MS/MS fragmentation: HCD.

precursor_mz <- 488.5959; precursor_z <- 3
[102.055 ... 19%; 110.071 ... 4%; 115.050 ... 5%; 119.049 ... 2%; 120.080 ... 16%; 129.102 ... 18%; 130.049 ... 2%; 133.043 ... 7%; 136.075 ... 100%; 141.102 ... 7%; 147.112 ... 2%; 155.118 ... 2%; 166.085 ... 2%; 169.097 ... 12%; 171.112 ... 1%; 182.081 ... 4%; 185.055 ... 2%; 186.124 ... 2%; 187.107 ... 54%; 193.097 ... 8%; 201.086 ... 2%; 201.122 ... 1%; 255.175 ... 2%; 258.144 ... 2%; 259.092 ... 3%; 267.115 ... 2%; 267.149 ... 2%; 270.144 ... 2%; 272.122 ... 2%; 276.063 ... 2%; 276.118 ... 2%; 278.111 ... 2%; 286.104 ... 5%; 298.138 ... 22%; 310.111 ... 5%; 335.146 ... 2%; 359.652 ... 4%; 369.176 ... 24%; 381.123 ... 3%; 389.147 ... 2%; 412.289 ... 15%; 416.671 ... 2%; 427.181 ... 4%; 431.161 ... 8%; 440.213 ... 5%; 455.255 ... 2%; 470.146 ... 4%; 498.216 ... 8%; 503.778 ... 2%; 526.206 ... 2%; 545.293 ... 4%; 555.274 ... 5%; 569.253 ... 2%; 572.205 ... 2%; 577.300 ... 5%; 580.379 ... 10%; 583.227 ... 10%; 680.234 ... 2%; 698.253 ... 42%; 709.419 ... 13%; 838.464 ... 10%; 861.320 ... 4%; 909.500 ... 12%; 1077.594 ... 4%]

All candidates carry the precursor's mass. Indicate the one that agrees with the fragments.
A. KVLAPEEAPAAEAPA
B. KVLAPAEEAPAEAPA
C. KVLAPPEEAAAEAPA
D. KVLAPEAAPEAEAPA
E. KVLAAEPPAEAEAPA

The answer is B. b and y ion matches: 7 for A, 12 for B, 6 for C, 7 for D and 6 for E.

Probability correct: 0.99
Annotated peaks:
ion	m/z
immonium E	102.055
y2-H2O	169.097
y2	187.107
b5²⁺	255.175
y3	258.144
int. AEA	272.122
int. PAE	298.138
y4-H2O	369.176
b4	412.289
int. PAEE	427.181
y5-H2O	440.213
b9²⁺	455.255
int. PAEEA	498.216
b10²⁺	503.778
y6	555.274
b6	580.379
b7	709.419
b8	838.464
b9	909.500
b11	1077.594